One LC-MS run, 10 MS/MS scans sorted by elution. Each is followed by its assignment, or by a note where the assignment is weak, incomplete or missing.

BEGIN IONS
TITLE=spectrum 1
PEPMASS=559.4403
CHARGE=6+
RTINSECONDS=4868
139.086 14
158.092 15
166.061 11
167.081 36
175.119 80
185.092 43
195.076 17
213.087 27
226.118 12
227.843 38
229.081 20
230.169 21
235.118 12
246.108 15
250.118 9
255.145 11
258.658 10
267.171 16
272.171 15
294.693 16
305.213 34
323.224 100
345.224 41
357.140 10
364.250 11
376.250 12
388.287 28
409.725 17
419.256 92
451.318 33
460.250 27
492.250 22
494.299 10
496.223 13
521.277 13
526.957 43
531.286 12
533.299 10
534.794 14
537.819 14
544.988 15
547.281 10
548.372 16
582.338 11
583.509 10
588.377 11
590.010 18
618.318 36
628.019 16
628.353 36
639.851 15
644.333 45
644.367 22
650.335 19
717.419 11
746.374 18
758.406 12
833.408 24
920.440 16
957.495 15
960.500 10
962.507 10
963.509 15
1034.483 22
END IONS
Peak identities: no ion series assigned
Assignment: unknown

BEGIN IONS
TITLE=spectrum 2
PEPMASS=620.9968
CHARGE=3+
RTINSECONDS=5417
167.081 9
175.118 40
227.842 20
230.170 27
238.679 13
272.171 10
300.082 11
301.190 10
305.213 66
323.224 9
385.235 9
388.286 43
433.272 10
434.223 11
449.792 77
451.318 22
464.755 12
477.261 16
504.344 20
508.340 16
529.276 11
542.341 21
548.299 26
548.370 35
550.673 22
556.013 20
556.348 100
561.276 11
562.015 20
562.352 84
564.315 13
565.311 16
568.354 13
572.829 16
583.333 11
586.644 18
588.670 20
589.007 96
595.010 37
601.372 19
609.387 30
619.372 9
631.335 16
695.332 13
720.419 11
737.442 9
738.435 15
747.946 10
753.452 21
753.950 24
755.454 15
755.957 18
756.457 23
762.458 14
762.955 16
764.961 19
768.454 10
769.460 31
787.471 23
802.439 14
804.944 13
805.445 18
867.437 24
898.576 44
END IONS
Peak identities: no ion series assigned
Assignment: unassigned

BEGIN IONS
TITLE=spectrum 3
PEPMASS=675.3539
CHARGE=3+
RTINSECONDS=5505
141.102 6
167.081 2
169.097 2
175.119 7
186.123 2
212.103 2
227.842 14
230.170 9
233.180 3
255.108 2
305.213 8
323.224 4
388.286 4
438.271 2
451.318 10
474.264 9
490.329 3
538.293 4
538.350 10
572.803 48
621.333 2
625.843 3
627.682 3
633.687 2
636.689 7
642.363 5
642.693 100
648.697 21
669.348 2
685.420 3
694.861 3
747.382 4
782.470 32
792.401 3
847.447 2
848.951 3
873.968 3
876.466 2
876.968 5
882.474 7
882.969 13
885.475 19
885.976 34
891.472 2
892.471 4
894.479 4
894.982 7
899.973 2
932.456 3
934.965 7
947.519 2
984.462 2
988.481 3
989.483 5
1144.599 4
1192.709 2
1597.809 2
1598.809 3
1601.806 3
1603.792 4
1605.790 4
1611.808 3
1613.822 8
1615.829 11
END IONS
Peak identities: no ion series assigned
Assignment: not identified

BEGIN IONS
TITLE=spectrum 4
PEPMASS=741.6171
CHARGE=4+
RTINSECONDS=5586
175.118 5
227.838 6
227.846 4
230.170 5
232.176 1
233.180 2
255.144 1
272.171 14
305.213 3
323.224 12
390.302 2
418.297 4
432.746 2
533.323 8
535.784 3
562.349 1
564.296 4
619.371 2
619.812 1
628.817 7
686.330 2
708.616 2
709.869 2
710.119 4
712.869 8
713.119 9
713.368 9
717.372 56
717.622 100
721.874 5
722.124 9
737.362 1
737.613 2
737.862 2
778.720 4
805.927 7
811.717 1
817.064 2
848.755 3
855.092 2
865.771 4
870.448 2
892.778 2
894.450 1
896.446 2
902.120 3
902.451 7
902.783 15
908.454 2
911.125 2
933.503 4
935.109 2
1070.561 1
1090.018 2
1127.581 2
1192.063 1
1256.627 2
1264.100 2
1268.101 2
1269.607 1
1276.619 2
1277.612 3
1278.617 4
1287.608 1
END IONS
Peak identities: 175.118 y1, 737.613 precursor-NH3⁴⁺ M+1, 737.862 precursor-NH3⁴⁺ M+2, 1127.581 b7, 1256.627 b8, 1070.561 b6, 737.362 precursor-NH3⁴⁺
Assignment: [TMTpro]-LT[Phospho]QIETGENVT[Phospho]GMELEFK[TMTpro]R (confidence 35%); [TMTpro]-LTQIET[Phospho]GENVT[Phospho]GMELEFK[TMTpro]R (confidence 15%); something else (confidence 50%)
The site of the modification is ambiguous.

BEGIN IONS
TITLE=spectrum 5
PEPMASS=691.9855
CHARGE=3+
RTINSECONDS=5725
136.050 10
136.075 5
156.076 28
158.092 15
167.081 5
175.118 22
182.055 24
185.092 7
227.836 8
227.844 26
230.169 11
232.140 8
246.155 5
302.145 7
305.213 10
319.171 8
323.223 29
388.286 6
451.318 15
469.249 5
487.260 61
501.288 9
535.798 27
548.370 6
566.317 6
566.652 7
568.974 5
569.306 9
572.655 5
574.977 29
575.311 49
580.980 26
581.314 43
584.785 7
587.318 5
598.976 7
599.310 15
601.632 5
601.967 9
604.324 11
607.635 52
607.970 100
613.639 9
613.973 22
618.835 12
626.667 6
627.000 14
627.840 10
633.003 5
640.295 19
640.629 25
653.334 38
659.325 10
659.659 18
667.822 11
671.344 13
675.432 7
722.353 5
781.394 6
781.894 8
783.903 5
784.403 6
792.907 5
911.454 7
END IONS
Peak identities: no ion series assigned
Assignment: not identified

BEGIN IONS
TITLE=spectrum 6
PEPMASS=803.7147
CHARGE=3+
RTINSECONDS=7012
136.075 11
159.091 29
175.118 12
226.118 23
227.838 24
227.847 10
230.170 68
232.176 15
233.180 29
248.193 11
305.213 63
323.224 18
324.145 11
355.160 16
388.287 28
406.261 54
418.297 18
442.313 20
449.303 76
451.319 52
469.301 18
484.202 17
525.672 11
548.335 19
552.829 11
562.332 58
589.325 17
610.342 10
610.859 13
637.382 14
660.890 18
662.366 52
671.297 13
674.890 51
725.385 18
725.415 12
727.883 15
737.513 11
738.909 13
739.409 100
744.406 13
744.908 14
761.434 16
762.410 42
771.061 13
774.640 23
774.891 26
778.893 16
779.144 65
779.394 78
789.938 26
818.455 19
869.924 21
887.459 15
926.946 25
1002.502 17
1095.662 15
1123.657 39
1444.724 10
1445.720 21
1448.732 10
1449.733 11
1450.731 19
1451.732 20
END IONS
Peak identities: no ion series assigned
Assignment: no reliable match

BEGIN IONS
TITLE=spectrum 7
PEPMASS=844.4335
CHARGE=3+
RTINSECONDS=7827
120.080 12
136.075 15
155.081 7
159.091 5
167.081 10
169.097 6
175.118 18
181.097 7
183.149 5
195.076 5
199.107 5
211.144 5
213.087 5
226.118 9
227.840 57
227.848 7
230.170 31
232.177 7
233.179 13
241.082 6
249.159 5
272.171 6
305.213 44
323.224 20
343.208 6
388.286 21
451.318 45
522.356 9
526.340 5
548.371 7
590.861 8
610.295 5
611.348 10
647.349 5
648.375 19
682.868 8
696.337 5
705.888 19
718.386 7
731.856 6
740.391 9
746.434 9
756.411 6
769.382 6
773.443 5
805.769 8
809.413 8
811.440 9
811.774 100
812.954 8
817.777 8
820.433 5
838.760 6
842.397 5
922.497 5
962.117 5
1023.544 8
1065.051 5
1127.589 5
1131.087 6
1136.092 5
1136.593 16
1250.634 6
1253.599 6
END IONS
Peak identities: 811.774 precursor-H3PO4³⁺, 451.318 y1, 305.213 whole tag, 648.375 b6²⁺, 705.888 b7²⁺, 611.348 y2, 740.391 y3, 809.413 y4-H3PO4, 812.954 b9²⁺, 590.861 b5²⁺, 1023.544 y6-H3PO4, 838.760 precursor-NH3³⁺, 756.411 b8²⁺, 1253.599 y8-H3PO4, 922.497 y5-H3PO4, 526.340 b4²⁺
Assignment: [TMTpro]-SK[TMTpro]NLEDDTLS[Phospho]EC[Carbamidomethyl]K[TMTpro] (confidence 99%)

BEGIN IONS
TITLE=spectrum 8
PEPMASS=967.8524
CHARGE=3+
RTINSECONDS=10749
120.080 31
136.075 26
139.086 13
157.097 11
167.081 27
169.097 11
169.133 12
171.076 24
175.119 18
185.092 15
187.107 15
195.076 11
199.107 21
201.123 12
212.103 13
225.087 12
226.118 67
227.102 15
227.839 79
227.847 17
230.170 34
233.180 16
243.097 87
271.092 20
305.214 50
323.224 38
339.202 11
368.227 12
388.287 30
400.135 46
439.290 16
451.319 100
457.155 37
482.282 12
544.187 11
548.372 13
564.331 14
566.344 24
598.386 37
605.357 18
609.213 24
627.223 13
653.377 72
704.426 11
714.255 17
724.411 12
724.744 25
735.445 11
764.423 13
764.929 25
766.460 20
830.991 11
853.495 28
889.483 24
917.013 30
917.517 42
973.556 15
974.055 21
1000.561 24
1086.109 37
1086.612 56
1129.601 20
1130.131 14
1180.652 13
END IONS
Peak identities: no ion series assigned
Assignment: no peptide assigned

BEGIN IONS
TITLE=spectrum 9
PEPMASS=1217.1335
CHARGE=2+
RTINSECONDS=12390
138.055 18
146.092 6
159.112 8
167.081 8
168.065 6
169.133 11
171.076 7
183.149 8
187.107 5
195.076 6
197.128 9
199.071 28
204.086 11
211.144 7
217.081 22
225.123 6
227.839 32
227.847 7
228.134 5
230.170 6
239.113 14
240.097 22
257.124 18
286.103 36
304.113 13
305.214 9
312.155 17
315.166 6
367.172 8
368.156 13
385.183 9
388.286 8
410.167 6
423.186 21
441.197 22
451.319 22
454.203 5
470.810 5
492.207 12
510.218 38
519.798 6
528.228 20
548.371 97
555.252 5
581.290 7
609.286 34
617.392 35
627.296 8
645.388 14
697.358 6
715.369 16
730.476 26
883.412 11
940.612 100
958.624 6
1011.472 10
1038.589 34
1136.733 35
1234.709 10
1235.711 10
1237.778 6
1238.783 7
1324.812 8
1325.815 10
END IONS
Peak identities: no ion series assigned
Assignment: unknown

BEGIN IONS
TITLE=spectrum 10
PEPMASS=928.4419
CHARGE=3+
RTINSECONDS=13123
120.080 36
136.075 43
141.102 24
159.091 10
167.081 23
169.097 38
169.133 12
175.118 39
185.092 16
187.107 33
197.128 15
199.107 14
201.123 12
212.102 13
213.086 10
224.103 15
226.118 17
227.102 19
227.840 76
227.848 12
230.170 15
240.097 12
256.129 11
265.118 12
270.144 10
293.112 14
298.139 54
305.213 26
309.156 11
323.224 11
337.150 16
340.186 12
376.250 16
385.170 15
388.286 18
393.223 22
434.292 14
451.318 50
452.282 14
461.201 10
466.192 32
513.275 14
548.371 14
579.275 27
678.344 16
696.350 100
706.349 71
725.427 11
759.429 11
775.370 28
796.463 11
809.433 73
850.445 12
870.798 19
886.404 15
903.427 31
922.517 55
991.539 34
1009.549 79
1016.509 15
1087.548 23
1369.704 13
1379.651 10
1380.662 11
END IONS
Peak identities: 696.350 b3, 1009.549 b6, 809.433 b4, 706.349 y6, 922.517 b5, 298.139 int PAE, 136.075 imm Y, 175.118 y1, 169.097 int PA, 120.080 imm F, 991.539 b6-H2O, 903.427 y8-H3PO4, 775.370 y7-H3PO4, 305.213 whole tag, 141.102 int PA-CO, 1087.548 y10-H3PO4, 167.081 int SP-H2O, 393.223 y3, 185.092 int SP, 678.344 b3-H2O, 1016.509 y9-H3PO4, 385.170 int SPAE, 293.112 int EY, 452.282 b1, 201.123 int LS, 265.118 int EY-CO, 1380.662 y12-H3PO4 M+1, 256.129 int SPA, 1379.651 y12-H3PO4, 461.201 int PAEY
Assignment: [TMTpro]-FEDLLSPAEYEALQS[Phospho]PSEAFR (confidence 95%)

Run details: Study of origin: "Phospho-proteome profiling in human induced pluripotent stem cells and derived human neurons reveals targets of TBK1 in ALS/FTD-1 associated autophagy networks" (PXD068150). Sampled organism(s): Homo sapiens. Conditions of this sample: method: TMTpro 18-plex, Orbitrap HCD MS2. Protease: trypsin. For these spectra the fragmentation method was HCD.